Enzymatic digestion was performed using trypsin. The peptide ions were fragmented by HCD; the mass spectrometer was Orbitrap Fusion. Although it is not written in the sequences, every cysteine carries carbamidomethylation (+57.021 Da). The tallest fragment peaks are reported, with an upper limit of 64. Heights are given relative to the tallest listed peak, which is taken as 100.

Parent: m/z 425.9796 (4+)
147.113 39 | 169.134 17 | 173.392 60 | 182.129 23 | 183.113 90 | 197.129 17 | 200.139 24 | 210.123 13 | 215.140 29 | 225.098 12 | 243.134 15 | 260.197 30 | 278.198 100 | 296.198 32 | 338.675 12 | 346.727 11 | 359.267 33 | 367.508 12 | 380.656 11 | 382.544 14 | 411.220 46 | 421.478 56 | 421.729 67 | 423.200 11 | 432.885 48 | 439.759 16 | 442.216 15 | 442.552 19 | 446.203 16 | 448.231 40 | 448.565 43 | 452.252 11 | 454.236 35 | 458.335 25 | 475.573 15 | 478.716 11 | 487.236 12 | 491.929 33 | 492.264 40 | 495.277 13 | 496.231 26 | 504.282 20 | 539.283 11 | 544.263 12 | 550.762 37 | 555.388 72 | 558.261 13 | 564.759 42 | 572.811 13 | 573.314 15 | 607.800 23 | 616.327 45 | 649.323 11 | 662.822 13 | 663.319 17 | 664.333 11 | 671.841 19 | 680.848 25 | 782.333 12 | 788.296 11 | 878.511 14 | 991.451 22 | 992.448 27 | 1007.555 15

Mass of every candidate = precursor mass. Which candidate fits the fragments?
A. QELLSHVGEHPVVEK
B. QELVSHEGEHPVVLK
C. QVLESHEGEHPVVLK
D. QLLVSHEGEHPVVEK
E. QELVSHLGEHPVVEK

Answer C: QVLESHEGEHPVVLK. Matched b and y ions stand at 1 for A, 14 for B, 17 for C, 1 for D and 6 for E.

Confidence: very high, 99%
Ions assigned:
147.11: y1
260.20: y2
359.27: y3
458.34: y4
555.39: y5
278.20: y5^2+
346.73: y6^2+
878.51: y8
439.76: y8^2+
1007.56: y9
504.28: y9^2+
572.81: y10^2+
616.33: y11^2+
411.22: y11^3+
680.85: y12^2+
454.24: y12^3+
491.93: y13^3+
495.28: y9-H2O^2+
671.84: y12-H2O^2+
210.12: b2-H2O
452.25: b4-H2O
539.28: b5-H2O
338.68: b6-H2O^2+
991.45: b9-H2O
496.23: b9-H2O^2+
564.76: b10-H2O^2+
662.82: b12-H2O^2+
200.14: a2
421.48: precursor-H2O^4+
421.73: precursor-NH3^4+
169.13: int PV-CO
197.13: int PV
215.14: int LE-CO
225.10: int SH
243.13: int LE
296.20: int PVV
492.26: y13^3+ iso1
573.31: y10^2+ iso1
663.32: b12-H2O^2+ iso1
992.45: b9-H2O iso1